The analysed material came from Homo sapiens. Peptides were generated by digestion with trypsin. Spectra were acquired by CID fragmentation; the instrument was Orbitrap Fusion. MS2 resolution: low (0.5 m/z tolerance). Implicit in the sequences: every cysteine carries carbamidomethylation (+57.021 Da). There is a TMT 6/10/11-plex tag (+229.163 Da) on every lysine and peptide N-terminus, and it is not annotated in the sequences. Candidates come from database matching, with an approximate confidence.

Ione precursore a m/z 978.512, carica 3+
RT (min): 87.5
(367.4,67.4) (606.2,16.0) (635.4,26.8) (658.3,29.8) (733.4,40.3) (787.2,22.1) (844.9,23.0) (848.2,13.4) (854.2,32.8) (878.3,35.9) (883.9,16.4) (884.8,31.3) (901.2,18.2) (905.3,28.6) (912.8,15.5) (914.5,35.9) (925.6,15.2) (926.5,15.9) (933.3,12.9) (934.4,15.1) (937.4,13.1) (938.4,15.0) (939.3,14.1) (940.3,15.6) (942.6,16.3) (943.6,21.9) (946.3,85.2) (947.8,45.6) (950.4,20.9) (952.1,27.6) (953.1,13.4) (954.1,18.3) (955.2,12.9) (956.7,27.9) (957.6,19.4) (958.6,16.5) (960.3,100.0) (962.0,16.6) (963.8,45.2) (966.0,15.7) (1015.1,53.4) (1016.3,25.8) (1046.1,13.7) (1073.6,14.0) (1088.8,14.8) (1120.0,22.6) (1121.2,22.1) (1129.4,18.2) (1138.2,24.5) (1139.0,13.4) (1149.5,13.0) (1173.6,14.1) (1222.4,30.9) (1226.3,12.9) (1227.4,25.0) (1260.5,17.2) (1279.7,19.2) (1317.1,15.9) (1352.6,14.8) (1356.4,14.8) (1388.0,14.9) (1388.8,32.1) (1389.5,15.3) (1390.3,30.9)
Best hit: AIEDEGGNPDEIEITSEGN[Deamidated]KK (prob. 99%)
Mods: deamidation on N19 | Calculated monoisotopic mass: 2932.5122 Da | Bond coverage: 14 of 20 | Source protein: Scaffold attachment factor B1 (SAFB, Q15424) | Location: 64-84 | Species: Homo sapiens | Stretches of unproven order: E3-D4, P9-D10, I12-I14, T15-S16
Assigned peaks:
y2 +KK 733.4
y2++ 367.4
y3 +N[Deamidated] 848.2
y4 +G 905.3
y7 +TSE 1222.4
y11++ 854.2
y13++ +PD 960.3
y17++ 1139.0
y19++ +ED 1260.5
y20++ +I 1317.1
y20+++ 878.3
b4 658.3
b5 +E 787.2
b7 +GG 901.2
b10 +NPD 1227.4
b11 +E 1356.4
b16++ 950.4
b20++ 1279.7
b17++ or b8 1015.1